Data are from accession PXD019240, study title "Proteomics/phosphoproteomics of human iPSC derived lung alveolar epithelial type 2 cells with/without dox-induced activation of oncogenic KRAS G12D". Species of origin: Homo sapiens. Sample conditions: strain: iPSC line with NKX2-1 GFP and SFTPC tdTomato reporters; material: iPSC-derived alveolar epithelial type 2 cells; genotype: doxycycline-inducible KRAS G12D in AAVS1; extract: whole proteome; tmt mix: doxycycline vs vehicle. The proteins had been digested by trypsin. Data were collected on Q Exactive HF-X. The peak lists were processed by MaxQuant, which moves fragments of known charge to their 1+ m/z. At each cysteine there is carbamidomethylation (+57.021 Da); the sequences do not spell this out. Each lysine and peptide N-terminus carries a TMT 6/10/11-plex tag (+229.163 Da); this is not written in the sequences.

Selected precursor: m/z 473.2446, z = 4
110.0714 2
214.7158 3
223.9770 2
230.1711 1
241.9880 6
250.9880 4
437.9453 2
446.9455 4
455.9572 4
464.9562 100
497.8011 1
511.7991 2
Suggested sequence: SSSKSSHCDSPPR, 60%
Observed mass: 1888.949 Da
Peak assignments:
110.0714 2 imm H
214.7158 3 unassigned
223.9770 2 unassigned
230.1711 1 cleaved tag
241.9880 6 unassigned
250.9880 4 unassigned
437.9453 2 unassigned
446.9455 4 unassigned
455.9572 4 unassigned
464.9562 100 unassigned
497.8011 1 unassigned
511.7991 2 b6^2